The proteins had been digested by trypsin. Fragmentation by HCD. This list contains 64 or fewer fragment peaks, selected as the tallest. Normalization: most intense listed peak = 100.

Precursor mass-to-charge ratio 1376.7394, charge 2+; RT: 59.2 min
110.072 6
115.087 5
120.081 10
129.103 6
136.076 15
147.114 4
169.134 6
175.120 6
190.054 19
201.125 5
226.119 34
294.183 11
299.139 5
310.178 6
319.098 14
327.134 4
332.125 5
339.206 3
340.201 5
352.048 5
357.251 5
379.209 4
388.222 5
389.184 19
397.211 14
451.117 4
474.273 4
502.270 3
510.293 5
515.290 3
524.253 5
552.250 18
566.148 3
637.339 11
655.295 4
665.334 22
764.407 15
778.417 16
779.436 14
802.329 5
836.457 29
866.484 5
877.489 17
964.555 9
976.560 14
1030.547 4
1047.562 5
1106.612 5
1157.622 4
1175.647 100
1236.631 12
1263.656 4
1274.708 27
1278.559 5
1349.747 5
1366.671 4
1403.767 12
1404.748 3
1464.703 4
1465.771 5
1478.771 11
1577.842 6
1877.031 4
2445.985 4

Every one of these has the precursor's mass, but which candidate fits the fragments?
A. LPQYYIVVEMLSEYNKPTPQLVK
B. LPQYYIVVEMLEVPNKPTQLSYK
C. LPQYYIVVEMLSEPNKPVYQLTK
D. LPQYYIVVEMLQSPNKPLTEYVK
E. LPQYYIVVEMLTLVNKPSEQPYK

Choice B, LPQYYIVVEMLEVPNKPTQLSYK. Matched b and y ions by option: 9 for A, 18 for B, 9 for C, 9 for D and 10 for E.

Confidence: 99%
Marked peaks: 1175.65 y10, 226.12 internal PQ, 836.46 y7, 1274.71 y11, 665.33 b5, 389.18 internal PQY, 552.25 internal PQYY, 877.49 b7, 778.42 b6, 764.41 internal PQYYIV, 136.08 imm(Y), 397.21 y3, 976.56 b8, 1403.77 y12, 1236.63 b10, 637.34 a5, 1478.77 b12, 964.56 y8, 129.10 y1-H2O, 310.18 y2, 1577.84 b13, 340.20 internal PNK, 510.29 y4, 299.14 internal YY-CO, 201.13 internal LS, 147.11 y1, 327.13 internal YY, 474.27 a4, 502.27 b4, 339.21 b3